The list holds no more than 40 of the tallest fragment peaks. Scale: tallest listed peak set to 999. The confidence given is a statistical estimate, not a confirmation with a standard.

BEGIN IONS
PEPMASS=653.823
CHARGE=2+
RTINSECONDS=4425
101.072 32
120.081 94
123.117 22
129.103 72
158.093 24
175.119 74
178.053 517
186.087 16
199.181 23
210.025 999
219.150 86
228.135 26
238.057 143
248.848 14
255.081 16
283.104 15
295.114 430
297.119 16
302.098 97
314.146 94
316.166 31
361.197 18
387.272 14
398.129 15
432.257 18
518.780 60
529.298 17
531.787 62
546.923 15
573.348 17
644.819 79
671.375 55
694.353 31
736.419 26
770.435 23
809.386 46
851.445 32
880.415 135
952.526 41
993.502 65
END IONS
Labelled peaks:
y1 +R	175.119
y4 +ISG	432.257
y6 +FD	694.353
y7 +D	809.386
y8 +A	880.415
y9 +L	993.502
b2 +NA	186.087
b3 +Q	314.146
b3-NH3	297.119
a2	158.093
prec-H2O 2+	644.819
imm(Q)	101.072
imm(F)	120.081
Sequence: NAQLADFDISGR
Estimated confidence: 99%
PTMs: none
Molecular formula: C55H87N17O20
Monoisotopic mass: 1305.6313 Da
Backbone bonds with an ion: 7 of 11
Order not shown by the fragments: N1-A2, F7-D8, I9-G11

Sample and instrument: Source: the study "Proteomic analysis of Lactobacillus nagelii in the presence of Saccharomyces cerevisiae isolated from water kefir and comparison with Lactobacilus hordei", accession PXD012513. Sample details: organism: Liquorilactobacillus hordei; strain: TMW 1.1822; material: whole culture cells; treatment: none (single culture); time: 10 hour; medium: water kefir medium. For digestion, trypsin was used. Precursors were fragmented using HCD; instrument: Q Exactive HF.